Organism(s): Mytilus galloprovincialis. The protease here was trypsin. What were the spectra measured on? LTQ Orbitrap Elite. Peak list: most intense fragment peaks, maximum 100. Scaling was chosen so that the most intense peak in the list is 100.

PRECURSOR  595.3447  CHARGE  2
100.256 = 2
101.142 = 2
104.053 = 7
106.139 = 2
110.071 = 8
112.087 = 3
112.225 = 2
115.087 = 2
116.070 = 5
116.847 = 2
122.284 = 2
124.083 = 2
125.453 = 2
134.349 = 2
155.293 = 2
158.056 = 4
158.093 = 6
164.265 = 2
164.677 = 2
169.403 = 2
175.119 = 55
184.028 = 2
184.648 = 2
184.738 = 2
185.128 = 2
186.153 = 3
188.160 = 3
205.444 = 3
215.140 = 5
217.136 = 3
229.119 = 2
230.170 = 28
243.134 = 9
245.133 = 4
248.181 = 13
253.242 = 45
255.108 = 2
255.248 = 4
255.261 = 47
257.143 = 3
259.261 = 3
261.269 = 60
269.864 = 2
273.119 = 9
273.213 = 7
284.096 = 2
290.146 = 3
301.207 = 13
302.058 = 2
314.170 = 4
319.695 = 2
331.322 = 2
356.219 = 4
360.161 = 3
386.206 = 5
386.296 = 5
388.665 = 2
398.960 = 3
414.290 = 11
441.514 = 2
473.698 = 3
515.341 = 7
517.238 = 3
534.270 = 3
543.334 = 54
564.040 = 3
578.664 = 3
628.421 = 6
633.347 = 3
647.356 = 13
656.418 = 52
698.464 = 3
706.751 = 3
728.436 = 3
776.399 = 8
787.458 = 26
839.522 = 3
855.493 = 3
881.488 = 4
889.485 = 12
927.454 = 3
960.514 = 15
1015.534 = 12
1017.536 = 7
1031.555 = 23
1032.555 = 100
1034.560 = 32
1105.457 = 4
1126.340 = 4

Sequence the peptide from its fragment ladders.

At charge 2+, a precursor m/z of 595.3447 gives a neutral mass of 1188.675 Da.

y series, C-terminal end first, starting from the mass of water plus a proton (19.018):
y1 175.119: +156.101 = R
y2 290.146: +115.027 = D
y4 534.270: +244.124 = possibly F + P, or L/I + M (order not shown)
y5 647.356: +113.086 = L/I
y6 776.399: +129.043 = E
y7 889.485: +113.086 = L/I
Remainder from the last y ion to MH+: 300.20 = A with the terminal +229.16

b fragments, read from the N-terminus, starting with one proton (1.007):
b1 301.207: +300.200 = A with the terminal +229.16
b2 414.290: +113.083 = L/I
b3 543.334: +129.044 = E
b4 656.418: +113.084 = L/I
b5 787.458: +131.040 = M
Last b ion to whole peptide (MH+, less water): 384.21 = a gap (residues unknown)

Between the cleavages of b 787.458 and y 290.146, by the precursor mass: 113.09 = L/I

The peptide comes out as [TMT6plex]-ALELMLDR, calculated mass 1188.674 Da. The ladders do not distinguish L from I.

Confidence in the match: firm, 99%
Assignments:
* 104.053 = imm(M)
* 112.087 = imm(R-NH3)
* 158.093 = y1-NH3
* 175.119 = y1
* 230.170 = intact tag
* 273.119 = y2-NH3
* 273.213 = a1
* 290.146 = y2
* 301.207 = b1
* 356.219 = internal LEL
* 360.161 = internal MLD
* 386.206 = y3-NH3
* 386.296 = a2
* 414.290 = b2
* 515.341 = a3
* 534.270 = y4
* 543.334 = b3
* 628.421 = a4
* 647.356 = y5
* 656.418 = b4
* 776.399 = y6
* 787.458 = b5
* 889.485 = y7